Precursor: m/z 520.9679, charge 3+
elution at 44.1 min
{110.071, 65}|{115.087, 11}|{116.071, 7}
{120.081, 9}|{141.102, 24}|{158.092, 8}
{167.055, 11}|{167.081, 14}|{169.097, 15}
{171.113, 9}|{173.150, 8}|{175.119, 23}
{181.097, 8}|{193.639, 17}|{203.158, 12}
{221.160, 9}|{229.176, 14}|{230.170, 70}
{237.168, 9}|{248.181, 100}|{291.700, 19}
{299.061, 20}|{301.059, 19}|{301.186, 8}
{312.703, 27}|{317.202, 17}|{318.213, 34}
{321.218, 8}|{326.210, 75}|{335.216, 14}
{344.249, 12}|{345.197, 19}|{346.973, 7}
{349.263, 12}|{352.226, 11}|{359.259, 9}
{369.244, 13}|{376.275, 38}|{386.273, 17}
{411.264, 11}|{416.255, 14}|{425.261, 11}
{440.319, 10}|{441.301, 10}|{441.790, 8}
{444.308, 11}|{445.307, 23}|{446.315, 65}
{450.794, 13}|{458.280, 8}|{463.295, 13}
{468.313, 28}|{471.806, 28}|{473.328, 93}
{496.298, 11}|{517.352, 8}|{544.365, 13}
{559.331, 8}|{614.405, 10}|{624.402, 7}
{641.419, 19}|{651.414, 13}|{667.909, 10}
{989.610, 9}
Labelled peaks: 376.275 y1; 473.328 y2; 237.168 y2 2+; 317.202 b1; 110.071 imm(H); 230.170 cleaved tag
ID: (tmt)-SYDSLHRPK(tmt) (85%); or another sequence or form (15%)
Molecular formula: C64[13C]8H115N17[15N]2O19
Calculated monoisotopic mass: 1559.8826 Da
Precursor mass error: -0.4 ppm
Explained intensity: 23%
Backbone bonds with an ion: 3 of 8
Organism: Homo sapiens
Observed mass: 1559.882 Da
Residues whose order the peaks leave open: Y2-R7

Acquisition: The sample derives from Homo sapiens. Conditions of this sample: strain: HuCCT1; material: biliary tract cancer cells; extract: IMAC phosphopeptide enrichment. Proteolysis was carried out with trypsin. The instrument was Q Exactive.